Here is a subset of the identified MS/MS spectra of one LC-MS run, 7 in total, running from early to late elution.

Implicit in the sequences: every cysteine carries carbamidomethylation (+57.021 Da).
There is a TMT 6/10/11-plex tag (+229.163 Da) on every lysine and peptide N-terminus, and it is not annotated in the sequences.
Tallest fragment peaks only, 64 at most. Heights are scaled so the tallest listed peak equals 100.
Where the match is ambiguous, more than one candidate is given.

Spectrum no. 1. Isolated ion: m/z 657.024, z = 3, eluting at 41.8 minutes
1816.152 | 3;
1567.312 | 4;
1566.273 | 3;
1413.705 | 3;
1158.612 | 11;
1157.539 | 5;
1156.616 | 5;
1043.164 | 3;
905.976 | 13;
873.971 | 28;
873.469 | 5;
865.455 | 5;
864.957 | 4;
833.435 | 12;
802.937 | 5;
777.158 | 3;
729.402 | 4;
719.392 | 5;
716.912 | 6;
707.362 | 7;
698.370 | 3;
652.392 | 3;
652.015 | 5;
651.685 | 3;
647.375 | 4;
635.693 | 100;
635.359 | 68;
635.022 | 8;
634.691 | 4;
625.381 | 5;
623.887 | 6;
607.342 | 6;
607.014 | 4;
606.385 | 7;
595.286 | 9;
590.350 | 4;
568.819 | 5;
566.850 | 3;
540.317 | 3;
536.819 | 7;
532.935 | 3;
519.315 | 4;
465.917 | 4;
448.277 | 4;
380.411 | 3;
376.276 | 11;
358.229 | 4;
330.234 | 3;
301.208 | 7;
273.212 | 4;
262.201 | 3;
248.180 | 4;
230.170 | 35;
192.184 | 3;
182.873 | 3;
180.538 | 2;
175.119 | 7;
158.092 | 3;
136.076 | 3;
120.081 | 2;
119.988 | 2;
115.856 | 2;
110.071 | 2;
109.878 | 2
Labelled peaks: 175.119 = y_1 +R | 568.819 = y_7²⁺ | 301.208 = b_1 +A | 448.277 = b_2 +F | 519.315 = b_3 +A | 590.350 = b_4 +A | 647.375 = b_5 +G | 833.435 = b_7 +AD | 652.392 = b_9²⁺ +IK | 716.912 = b_10²⁺ +E | 158.092 = y_1-NH3 | 536.819 = y_7-CH4SO²⁺ | 273.212 = a_1 | 635.693 = p-CH4SO³⁺ | 120.081 = imm F | 230.170 = whole tag
Top candidate: AFAAGADIKEM[Oxidation]QSR
Confidence: fairly confident, 90%
Competing matches: none
Calculated mass: 1968.0504 Da
Intensity explained: 40%

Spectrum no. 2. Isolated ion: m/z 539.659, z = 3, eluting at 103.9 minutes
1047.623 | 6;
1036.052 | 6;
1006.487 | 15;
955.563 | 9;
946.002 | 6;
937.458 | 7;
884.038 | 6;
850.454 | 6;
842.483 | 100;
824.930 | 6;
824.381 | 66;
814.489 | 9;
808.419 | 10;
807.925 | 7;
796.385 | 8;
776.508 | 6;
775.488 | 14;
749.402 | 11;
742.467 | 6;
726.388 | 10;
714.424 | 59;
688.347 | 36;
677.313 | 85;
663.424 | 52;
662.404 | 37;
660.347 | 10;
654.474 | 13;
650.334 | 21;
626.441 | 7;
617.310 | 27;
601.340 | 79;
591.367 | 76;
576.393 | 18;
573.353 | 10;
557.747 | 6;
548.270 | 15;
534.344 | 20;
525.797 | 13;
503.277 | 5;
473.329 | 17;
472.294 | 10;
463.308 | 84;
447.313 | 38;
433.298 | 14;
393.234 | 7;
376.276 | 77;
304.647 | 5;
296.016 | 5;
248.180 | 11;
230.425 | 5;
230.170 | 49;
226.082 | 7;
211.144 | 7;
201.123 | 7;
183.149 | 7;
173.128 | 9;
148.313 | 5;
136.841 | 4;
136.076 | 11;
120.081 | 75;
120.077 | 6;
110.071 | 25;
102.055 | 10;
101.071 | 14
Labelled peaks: 376.276 = y_1 +K | 447.313 = y_2 +A | 534.344 = y_3 +S | 591.367 = y_4 +G | 662.404 = y_5 +A | 775.488 = y_6 +L | 472.294 = b_2 +LE | 601.340 = b_3 +E | 714.424 = b_4 +L | 842.483 = b_5 +Q | 955.563 = b_6 +L | 573.353 = y_4-H2O | 814.489 = a_5 | 101.071 = imm Q | 102.055 = imm E | 230.170 = whole tag
Top candidate: LEELQLAGSAK
Confidence: confident, 99%
Competing matches: none
Calculated mass: 1615.9551 Da
Intensity explained: 43%

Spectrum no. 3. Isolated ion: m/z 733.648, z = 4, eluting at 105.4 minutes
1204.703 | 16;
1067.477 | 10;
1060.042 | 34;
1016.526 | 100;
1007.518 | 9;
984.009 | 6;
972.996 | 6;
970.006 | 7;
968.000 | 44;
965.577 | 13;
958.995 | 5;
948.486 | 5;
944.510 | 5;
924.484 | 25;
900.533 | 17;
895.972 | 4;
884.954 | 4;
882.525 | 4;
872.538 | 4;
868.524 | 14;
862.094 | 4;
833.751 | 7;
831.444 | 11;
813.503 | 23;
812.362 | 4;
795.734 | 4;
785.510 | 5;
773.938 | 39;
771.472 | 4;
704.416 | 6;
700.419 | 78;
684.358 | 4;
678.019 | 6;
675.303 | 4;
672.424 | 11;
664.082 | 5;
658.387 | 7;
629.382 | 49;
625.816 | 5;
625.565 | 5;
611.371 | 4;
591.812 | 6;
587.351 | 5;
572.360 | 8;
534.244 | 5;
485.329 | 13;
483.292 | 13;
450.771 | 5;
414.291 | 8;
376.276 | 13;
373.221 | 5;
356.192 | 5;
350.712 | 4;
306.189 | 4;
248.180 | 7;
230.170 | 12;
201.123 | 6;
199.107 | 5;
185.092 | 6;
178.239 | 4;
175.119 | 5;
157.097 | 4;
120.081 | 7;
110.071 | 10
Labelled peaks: 175.119 = y_1 +R | 373.221 = y_3 +PT | 587.351 = y_5 +TL | 658.387 = y_6 +A | 771.472 = y_7 +L | 868.524 = y_8 +P | 965.577 = y_9 +P | 483.292 = y_9²⁺ | 1204.703 = y_12 +PAA | 773.938 = y_15²⁺ +GER | 831.444 = y_16²⁺ +D | 895.972 = y_17²⁺ +E | 924.484 = y_18²⁺ +G | 968.000 = y_19²⁺ +S | 1016.526 = y_20²⁺ +P | 678.019 = y_20³⁺ | 1060.042 = y_21²⁺ +S | 414.291 = b_2 +AL | 485.329 = b_3 +A | 572.360 = b_4 +S | 629.382 = b_5 +G | 700.419 = b_6 +A | 813.503 = b_7 +L | 900.533 = b_8 +S | 948.486 = b_18²⁺ | 984.009 = b_19²⁺ +A | 356.192 = y_3-NH3 | 958.995 = y_19-H2O²⁺ | 1007.518 = y_20-H2O²⁺ | 611.371 = b_5-H2O | 882.525 = b_8-H2O | 672.424 = a_6 | 785.510 = a_7 | 872.538 = a_8 | 157.097 = int SP-CO | 185.092 = int SP | 199.107 = int PT | 201.123 = int LS | 230.170 = whole tag
Top candidate: ALASGALSPSGEDGERPAAPPLATLPTR
Confidence: confident, 99%
Competing matches: none
Calculated mass: 2930.5664 Da
Intensity explained: 81%

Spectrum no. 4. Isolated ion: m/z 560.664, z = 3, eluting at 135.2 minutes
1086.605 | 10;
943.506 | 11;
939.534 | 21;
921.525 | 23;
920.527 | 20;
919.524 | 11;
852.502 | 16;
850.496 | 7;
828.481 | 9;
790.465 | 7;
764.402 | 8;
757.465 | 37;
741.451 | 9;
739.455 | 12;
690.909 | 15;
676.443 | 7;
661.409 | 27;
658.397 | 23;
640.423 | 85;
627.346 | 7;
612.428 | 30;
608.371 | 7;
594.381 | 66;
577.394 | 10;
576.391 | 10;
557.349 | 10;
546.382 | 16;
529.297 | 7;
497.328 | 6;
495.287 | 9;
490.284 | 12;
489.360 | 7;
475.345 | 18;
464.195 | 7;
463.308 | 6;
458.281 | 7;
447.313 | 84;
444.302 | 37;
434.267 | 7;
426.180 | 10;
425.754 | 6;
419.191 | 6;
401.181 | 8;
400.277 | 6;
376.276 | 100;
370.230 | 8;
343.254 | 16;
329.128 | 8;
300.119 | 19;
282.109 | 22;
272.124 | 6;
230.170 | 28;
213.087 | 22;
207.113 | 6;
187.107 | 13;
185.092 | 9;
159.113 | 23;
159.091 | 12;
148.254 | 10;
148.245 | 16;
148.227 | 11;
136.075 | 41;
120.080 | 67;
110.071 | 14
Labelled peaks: 376.276 = y_1 +K | 447.313 = y_2 +A | 594.381 = y_3 +F | 741.451 = y_4 +F | 828.481 = y_5 +S | 943.506 = y_6 +D | 343.254 = b_1 +L | 444.302 = b_2 +T | 640.423 = b_4 +PV | 852.502 = b_6 +PD | 939.534 = b_7 +S | 1086.605 = b_8 +F | 921.525 = b_7-H2O | 612.428 = a_4 | 185.092 = int PD-CO | 213.087 = int PD | 282.109 = int PDS-H2O | 300.119 = int PDS | 120.080 = imm F | 230.170 = whole tag
Top candidate: LTPVPDSFFAK
Confidence: confident, 99%
Competing matches: none
Calculated mass: 1678.9700 Da
Intensity explained: 57%
Likely co-fragmented peptide: DLVTVYVDAVK, charge 3, m/z 560.67; its peaks: 458.281 = b_2 | 475.345 = y_2 | 546.382 = y_3 | 557.349 = b_3 | 658.397 = b_4 | 661.409 = y_4 | 757.465 = b_5 | 920.527 = b_6

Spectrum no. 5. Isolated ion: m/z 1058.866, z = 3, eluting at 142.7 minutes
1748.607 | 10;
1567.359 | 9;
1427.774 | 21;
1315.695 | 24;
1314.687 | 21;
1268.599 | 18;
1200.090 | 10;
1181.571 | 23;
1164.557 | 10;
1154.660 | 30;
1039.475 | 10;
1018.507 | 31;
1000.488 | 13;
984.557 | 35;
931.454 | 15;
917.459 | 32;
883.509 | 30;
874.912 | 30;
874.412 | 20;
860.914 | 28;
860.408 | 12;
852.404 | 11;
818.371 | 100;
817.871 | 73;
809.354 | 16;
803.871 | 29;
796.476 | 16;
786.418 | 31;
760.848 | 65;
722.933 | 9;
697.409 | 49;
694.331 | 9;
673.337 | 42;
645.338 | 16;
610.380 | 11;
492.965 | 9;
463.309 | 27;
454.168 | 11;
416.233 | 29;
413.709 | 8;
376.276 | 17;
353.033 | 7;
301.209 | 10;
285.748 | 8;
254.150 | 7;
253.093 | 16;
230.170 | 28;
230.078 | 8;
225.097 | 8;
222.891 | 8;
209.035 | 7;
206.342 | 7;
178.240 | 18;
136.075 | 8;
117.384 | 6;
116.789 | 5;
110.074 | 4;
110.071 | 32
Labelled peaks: 376.276 = y_1 +K | 463.309 = y_2 +S | 610.380 = y_3 +F | 697.409 = y_4 +S | 796.476 = y_5 +V | 883.509 = y_6 +S | 984.557 = y_7 +T | 1154.660 = y_9 +GI | 1314.687 = y_10 +C | 1427.774 = y_11 +I | 301.209 = b_1 +A | 416.233 = b_2 +D | 673.337 = b_4 +QE | 786.418 = b_5 +L | 917.459 = b_6 +M | 1018.507 = b_7 +T | 1181.571 = b_8 +Y | 1268.599 = b_9 +S | 760.848 = b_11²⁺ +HD | 817.871 = b_12²⁺ +N | 874.412 = b_13²⁺ +I | 1039.475 = b_16²⁺ +ICG | 1000.488 = b_7-H2O | 694.331 = b_10-H2O²⁺ | 809.354 = b_12-NH3²⁺ | 645.338 = a_4 | 225.097 = int SH | 230.078 = int DN | 253.093 = int HD | 454.168 = int SHDN | 110.071 = imm H | 136.075 = imm Y | 230.170 = whole tag | 818.371 = b_12²⁺ iso1 | 874.912 = b_13²⁺ iso1 | 1315.695 = y_10 iso1
Top candidate: ADQELMTYSHDNIICGITSVSFSK
Confidence: confident, 99%
Competing matches: none
Calculated mass: 3173.5779 Da
Intensity explained: 80%

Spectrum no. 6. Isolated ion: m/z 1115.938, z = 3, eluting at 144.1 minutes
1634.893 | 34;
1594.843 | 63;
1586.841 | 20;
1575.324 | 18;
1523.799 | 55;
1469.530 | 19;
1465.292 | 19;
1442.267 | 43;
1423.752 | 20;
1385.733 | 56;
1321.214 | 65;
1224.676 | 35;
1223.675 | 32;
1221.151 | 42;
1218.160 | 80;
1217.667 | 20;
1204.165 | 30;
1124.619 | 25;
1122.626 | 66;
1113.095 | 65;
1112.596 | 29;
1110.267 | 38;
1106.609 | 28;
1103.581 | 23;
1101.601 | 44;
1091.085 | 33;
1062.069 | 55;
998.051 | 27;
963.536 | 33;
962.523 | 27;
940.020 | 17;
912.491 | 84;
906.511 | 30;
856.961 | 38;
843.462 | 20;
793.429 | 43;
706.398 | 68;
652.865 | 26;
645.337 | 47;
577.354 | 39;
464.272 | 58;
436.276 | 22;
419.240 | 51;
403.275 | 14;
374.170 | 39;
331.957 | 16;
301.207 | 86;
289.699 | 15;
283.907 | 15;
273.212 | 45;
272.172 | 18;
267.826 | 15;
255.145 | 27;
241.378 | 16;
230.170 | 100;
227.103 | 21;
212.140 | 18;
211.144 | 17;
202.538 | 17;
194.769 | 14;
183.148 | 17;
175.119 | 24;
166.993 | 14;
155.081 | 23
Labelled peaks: 175.119 = y_1 +R | 272.172 = y_2 +P | 419.240 = y_3 +F | 645.337 = y_5 +PE | 912.491 = y_8 +PGL | 1122.626 = y_10 +PI | 1223.675 = y_11 +T | 1423.752 = y_13 +AE | 301.207 = b_1 +A | 464.272 = b_2 +Y | 577.354 = b_3 +L | 706.398 = b_4 +E | 793.429 = b_5 +S | 906.511 = b_6 +L | 963.536 = b_7 +G | 856.961 = b_14²⁺ | 1062.069 = b_18²⁺ | 1112.596 = b_19²⁺ +T | 1217.667 = b_21²⁺ +PI | 255.145 = y_2-NH3 | 1091.085 = y_20-H2O²⁺ | 1103.581 = b_19-H2O²⁺ | 273.212 = a_1 | 436.276 = a_2 | 1110.267 = p-NH3³⁺ | 155.081 = int GP | 183.148 = int PL-CO | 211.144 = int PL | 227.103 = int PE | 374.170 = int PEF | 230.170 = whole tag | 1113.095 = b_19²⁺ iso1 | 1224.676 = y_11 iso1
Top candidate: AYLESLGPSRPSPQPLAETPIPGLPEFPR
Confidence: confident, 99%
Competing matches: none
Calculated mass: 3344.7972 Da
Intensity explained: 60%

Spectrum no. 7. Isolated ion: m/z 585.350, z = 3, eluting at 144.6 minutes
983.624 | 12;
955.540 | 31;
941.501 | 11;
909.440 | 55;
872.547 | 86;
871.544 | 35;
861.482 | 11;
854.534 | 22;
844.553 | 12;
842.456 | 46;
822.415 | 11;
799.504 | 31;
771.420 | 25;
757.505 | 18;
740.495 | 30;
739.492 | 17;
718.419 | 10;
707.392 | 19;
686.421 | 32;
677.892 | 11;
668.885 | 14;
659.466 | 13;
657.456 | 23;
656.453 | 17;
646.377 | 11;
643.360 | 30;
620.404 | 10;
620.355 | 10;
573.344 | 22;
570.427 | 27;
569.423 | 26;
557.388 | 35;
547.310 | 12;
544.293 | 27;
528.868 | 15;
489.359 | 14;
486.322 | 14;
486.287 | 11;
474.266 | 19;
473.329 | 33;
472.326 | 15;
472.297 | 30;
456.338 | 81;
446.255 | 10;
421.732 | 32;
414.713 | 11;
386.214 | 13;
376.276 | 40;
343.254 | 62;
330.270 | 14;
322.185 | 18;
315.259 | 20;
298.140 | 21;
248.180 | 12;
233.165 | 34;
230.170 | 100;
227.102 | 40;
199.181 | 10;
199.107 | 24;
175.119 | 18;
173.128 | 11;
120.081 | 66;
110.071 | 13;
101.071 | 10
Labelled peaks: 175.119 = y_1 +R | 474.266 = y_4 +GLE | 686.421 = y_6 +LV | 799.504 = y_7 +I | 983.624 = y_9 +AL | 544.293 = b_3 +QEG | 643.360 = b_4 +V | 771.420 = b_5 +Q | 842.456 = b_6 +A | 955.540 = b_7 +L | 101.071 = imm Q | 230.170 = whole tag
Top candidate: QEGVQALILVGLER
Confidence: confident, 99%
Competing matches: none
Calculated mass: 1753.0301 Da
Intensity explained: 24%

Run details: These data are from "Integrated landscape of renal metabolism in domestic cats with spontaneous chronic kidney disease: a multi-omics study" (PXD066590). Taxonomy: Felis catus. Sample details: material: kidney medulla. Proteins were digested with trypsin. These spectra were measured on Orbitrap Fusion Lumos.